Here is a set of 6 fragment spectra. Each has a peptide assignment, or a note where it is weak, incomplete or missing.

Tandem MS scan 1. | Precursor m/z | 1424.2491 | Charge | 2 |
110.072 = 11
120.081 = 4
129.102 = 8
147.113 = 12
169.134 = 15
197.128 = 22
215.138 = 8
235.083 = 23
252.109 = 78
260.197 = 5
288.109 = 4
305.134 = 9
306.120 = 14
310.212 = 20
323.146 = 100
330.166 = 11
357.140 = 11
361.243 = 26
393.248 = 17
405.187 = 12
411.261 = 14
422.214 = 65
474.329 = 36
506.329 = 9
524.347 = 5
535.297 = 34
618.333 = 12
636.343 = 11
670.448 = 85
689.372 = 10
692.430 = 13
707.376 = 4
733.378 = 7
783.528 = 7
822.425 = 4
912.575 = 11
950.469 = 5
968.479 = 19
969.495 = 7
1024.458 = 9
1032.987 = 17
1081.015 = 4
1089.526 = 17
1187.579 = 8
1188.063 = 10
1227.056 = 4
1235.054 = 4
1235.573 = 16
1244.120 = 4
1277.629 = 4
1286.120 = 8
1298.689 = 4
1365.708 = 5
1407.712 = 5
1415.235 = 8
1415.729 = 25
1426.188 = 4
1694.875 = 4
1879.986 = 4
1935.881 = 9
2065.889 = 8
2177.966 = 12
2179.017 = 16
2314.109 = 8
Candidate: NHAVLTANFSVTNLSQTDEIPVLTLK with a sodium ion in place of a proton (+21.982 Da); the site is not settled
How sure: 0.90
Taxon: Homo sapiens
Labelled peaks:
323.15 b3
670.45 y6
252.11 b2
422.21 b4
474.33 y4
535.30 b5
361.24 y3
1415.73 p-NH3++
235.08 b2-NH3
197.13 int. PV
310.21 int. IPV
968.48 b9
1032.99 b19++
1089.53 b20++
169.13 int. PV-CO
306.12 b3-NH3
411.26 int. PVLT
147.11 y1
405.19 b4-NH3
618.33 b6-H2O
110.07 imm. H
636.34 b6
912.58 y8
689.37 b7-H2O
1024.46 b19-NH3++
305.13 b3-H2O
1935.88 b18
215.14 int. LT
1415.24 p-H2O++
1187.58 b22++
1286.12 b24-NH3++
129.10 y1-H2O
783.53 y7
733.38 b14-NH3++
260.20 y2
950.47 b9-H2O
1365.71 y12
524.35 int. PVLTL
1879.99 y17
707.38 b7
1081.02 b20-NH3++
1298.69 y24++
1244.12 b23++
120.08 imm. F

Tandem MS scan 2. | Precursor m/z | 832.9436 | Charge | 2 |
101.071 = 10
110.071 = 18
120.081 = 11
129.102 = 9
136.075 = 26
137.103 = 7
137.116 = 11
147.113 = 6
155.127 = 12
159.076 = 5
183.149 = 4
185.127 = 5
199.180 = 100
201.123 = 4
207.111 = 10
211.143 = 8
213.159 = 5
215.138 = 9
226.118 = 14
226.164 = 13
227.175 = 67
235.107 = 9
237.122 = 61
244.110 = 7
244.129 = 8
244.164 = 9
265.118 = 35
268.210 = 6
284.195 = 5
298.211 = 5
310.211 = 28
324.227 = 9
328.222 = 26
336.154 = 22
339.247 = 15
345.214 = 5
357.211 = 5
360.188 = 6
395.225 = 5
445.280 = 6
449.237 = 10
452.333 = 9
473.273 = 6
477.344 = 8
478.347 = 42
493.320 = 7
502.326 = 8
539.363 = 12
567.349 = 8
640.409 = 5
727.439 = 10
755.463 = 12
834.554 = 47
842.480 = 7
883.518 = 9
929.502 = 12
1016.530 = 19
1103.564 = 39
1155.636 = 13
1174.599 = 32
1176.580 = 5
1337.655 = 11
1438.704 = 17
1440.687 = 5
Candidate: IITYASSSDSTSLLAK[Label:13C(6)15N(2)]
How sure: 0.99
Modified residues: a heavy SILAC label on K16
Chemical formula: C66[13C]6H121N15[15N]2O27
Calculated mass: 1663.8760 Da
Precursor error: -2.0 ppm
Taxon: Homo sapiens
Labelled peaks:
199.18 a2
227.18 b2
237.12 int. TY-CO
1103.56 y11
265.12 int. TY
1174.60 y12
310.21 b3-H2O
136.08 imm. Y
328.22 b3
336.15 int. TYA
1016.53 y10
1438.70 y14
339.25 y3
226.16 y2
929.50 y9
155.13 y1
539.36 y5
137.12 y1-H2O
1337.66 y13
727.44 y7
449.24 int. ITYA
207.11 int. YA-CO
215.14 int. IT
235.11 int. YA
452.33 y4
473.27 b4-H2O
159.08 int. AS
298.21 int. LLA
640.41 y6
185.13 int. LA
201.12 int. SL

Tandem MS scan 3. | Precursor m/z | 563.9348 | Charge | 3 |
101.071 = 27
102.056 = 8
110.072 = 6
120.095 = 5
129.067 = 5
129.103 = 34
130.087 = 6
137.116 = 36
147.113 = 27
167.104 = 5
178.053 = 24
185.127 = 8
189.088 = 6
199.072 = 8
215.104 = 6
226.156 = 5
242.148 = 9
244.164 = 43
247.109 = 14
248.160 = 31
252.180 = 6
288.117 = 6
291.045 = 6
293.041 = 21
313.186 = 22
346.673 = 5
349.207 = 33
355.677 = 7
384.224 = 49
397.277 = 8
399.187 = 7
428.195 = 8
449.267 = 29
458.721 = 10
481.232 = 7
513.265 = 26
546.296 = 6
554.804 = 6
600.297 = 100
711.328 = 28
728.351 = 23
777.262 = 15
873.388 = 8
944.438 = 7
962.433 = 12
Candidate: EK[Label:13C(6)15N(2)]EHASGSGAQSEAAGR[Label:13C(6)15N(4)]
How sure: 0.90
Modified residues: a heavy SILAC label on K2 and a heavy SILAC label on R17
Chemical formula: C53[13C]12H106N18[15N]6O28
Calculated mass: 1688.7833 Da
Precursor error: -0.4 ppm
Taxon: Homo sapiens
Labelled peaks:
600.30 y6
384.22 y4
711.33 y7-NH3
101.07 imm. Q
513.27 y5
728.35 y7
313.19 y3
962.43 b10
242.15 y2
102.06 a1
873.39 b9-H2O
185.13 y1
944.44 b10-H2O
355.68 y7-H2O++
110.07 imm. H
288.12 int. SEA
129.07 int. GA

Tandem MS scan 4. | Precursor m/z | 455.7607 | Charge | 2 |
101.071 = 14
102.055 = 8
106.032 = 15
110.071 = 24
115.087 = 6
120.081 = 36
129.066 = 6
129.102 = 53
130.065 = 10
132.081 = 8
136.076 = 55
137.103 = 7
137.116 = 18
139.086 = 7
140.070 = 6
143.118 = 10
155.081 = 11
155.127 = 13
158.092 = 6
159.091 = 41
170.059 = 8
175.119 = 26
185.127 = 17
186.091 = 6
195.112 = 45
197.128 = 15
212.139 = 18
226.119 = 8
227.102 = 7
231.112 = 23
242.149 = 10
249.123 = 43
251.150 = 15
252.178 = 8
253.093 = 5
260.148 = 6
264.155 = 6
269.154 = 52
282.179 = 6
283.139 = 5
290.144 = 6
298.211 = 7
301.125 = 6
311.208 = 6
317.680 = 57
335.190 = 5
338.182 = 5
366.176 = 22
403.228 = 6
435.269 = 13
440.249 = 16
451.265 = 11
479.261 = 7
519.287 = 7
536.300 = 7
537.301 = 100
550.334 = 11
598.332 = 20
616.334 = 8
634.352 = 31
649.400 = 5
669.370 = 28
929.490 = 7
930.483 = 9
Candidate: AGLAYHLR[Label:13C(6)15N(4)]
How sure: 0.90
Modified residues: a heavy SILAC label on R8
Chemical formula: C35[13C]6H65N9[15N]4O10
Calculated mass: 909.5060 Da
Precursor error: +0.9 ppm
Taxon: Homo sapiens
Labelled peaks:
136.08 imm. Y
669.37 y5
110.07 imm. H
598.33 y4
185.13 y1
101.07 a2
435.27 y3
242.15 b3
298.21 y2
129.07 b2
335.19 y5++

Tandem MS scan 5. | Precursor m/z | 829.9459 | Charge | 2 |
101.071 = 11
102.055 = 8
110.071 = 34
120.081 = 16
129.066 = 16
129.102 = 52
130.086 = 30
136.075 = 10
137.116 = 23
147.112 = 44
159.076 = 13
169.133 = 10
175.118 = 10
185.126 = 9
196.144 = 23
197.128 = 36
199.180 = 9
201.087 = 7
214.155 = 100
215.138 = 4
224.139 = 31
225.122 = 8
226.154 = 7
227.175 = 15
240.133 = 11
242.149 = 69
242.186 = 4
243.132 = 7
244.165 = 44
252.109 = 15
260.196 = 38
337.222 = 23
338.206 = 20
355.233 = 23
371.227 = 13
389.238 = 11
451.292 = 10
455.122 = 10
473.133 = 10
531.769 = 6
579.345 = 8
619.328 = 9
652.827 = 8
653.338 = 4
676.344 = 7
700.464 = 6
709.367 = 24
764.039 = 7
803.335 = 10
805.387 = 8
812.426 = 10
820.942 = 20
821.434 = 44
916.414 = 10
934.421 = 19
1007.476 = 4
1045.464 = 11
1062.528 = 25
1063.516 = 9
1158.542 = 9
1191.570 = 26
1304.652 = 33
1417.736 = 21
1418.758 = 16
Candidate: QIILEKEE[Carbamidomethyl]TEELK
How sure: 0.45
Could also be: QIILEKEETE[Carbamidomethyl]ELK (0.20)
Positional isomers that this scan does not fully resolve.
Labelled peaks (best match):
214.16 a2
242.15 b2
129.10 y1-H2O
147.11 y1
821.43 p-NH3++
260.20 y2
1304.65 y10
224.14 b2-H2O
130.09 y1-NH3
1191.57 y9
1062.53 y8
709.37 y11++
355.23 b3
337.22 b3-H2O
1417.74 y11
820.94 p-H2O++
338.21 b3-NH3
227.18 int. II
371.23 y3-H2O
389.24 y3
101.07 a1
916.41 y7-H2O
451.29 b4-NH3
199.18 int. II-CO
619.33 y5
579.35 b5-H2O
805.39 y6
102.06 imm. E
225.12 b2-NH3
652.83 y10++
243.13 int. LE
531.77 y8++
242.19 y2-H2O
215.14 int. LE-CO

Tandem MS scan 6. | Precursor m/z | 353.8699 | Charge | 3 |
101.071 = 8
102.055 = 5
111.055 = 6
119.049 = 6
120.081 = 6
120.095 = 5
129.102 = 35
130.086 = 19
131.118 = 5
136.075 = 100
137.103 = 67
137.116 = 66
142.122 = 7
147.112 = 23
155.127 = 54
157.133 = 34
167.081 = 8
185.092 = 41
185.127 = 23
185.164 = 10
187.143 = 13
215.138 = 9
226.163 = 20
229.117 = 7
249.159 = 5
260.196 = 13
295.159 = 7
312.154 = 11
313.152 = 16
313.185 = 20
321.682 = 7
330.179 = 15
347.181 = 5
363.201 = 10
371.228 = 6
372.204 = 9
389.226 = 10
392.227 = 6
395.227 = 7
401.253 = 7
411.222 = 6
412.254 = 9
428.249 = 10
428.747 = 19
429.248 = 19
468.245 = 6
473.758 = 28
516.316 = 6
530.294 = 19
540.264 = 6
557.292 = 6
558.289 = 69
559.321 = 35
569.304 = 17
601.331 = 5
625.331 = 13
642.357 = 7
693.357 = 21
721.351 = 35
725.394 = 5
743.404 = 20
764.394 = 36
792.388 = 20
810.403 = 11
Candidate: LYR[Label:13C(6)15N(4)]VEYAK[Label:13C(6)15N(2)]
How sure: 0.75
Labelled peaks:
136.08 imm. Y
558.29 int. YR[Label:13C(6)15N(4)]VE
137.12 y1-H2O
155.13 y1
473.76 y7++
226.16 y2
429.25 int. YR[Label:13C(6)15N(4)]V
389.23 y3
372.20 y3-NH3
395.23 int. R[Label:13C(6)15N(4)]VE
392.23 y6++
249.16 a2
102.06 imm. E

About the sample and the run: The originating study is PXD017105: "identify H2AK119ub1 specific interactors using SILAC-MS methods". Taxon: Homo sapiens. Sample details: strain: HEK293T; material: nuclear extract pull-down; extract: mononucleosome pull-down, in-gel digest; bait: H2AK119ub1 mononucleosome and unmodified H2A mononucleosome mixed. For digestion, trypsin was used. Data were collected with HCD fragmentation on Q Exactive.